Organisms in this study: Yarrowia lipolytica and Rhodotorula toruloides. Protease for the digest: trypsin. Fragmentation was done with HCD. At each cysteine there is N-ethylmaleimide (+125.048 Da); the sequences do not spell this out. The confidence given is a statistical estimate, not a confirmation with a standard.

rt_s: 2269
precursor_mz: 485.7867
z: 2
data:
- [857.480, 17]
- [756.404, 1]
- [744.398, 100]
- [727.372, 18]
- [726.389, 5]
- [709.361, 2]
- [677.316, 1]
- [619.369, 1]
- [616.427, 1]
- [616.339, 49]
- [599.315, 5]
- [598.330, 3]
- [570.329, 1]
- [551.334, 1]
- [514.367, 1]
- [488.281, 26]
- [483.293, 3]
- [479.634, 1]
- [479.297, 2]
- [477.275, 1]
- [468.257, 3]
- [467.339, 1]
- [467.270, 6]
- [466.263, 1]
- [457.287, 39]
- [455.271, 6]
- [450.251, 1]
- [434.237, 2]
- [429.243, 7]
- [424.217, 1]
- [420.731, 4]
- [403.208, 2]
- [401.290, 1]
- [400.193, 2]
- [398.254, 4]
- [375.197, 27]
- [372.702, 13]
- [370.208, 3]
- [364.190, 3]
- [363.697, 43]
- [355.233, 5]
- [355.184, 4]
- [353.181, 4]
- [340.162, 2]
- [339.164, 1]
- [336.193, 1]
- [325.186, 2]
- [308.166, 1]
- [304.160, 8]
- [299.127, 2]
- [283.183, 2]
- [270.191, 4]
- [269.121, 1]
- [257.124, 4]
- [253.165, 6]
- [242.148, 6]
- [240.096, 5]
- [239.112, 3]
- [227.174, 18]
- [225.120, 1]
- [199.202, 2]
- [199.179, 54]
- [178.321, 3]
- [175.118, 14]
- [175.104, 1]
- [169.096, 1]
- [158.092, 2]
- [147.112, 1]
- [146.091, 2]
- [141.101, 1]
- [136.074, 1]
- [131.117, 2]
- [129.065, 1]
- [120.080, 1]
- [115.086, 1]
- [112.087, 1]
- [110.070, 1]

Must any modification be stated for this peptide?
No modification to report.

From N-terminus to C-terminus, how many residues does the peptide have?
A total of 8 residues.

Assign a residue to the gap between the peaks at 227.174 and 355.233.
Here the gap is 128.059, a match for glutamine (Q) with its residue mass of 128.059.

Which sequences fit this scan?
LLQQIAER [99%]

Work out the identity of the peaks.
112.087	immonium R-NH3
158.092	y1-NH3
175.118	y1
199.179	a2
227.174	b2
242.148	int LQ
257.124	int QQ
304.160	y2
355.233	b3
363.697	y6-H2O 2+
364.190	y6-NH3 2+
370.208	int LQQ
372.702	y6 2+
375.197	y3
420.731	y7-NH3 2+
429.243	y7 2+
466.263	b4-NH3
477.275	precursor-NH3 2+
483.293	b4
488.281	y4
598.330	y5-H2O
599.315	y5-NH3
616.339	y5
726.389	y6-H2O
727.372	y6-NH3
744.398	y6
857.480	y7

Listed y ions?
y1, y2, y3, y4, y5, y6 and y7.

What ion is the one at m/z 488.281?
m/z 488.281 is y4: the last 4 residues (IAER), charge 1+.